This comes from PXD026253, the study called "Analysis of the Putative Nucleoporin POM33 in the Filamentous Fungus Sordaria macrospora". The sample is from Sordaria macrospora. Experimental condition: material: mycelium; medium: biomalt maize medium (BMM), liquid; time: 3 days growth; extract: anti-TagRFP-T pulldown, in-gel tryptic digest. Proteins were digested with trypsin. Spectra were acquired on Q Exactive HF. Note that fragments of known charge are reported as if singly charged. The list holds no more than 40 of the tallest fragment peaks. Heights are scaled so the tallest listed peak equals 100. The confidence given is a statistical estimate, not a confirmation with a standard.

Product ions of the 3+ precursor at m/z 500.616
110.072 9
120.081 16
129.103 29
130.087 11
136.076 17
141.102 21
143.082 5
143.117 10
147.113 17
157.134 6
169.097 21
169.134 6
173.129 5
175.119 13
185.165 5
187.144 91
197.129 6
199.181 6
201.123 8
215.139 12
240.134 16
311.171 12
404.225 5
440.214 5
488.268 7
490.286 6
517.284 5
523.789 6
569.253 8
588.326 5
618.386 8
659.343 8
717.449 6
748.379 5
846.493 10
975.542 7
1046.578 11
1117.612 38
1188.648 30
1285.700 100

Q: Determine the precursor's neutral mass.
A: 1498.826 Da, which is the difference m/z − 1.00728 multiplied by 3.

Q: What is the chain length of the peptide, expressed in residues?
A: Its length is 14 residues.

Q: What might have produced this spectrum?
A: TLPAAAEEVKETLK
Match confidence: 0.99

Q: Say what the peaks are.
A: 129.103 = y1-H2O; 130.087 = y1-NH3; 141.102 = internal PA-CO; 143.082 = internal AA; 147.113 = y1; 169.097 = internal PA; 187.144 = a2; 197.129 = b2-H2O; 215.139 = b2; 240.134 = internal PAA; 311.171 = internal PAAA; 440.214 = internal PAAAE; 488.268 = y8 2+; 490.286 = y4; 523.789 = y9 2+; 569.253 = internal PAAAEE; 618.386 = y5; 717.449 = y6; 846.493 = y7; 975.542 = y8; 1046.578 = y9; 1117.612 = y10; 1188.648 = y11; 1285.700 = y12

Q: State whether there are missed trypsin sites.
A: It contains 1, located after K10.

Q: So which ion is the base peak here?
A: Ion: y12. m/z: 1285.700. Corresponds to the last 12 residues (PAAAEEVKETLK), charge 1+.

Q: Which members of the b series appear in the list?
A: b2.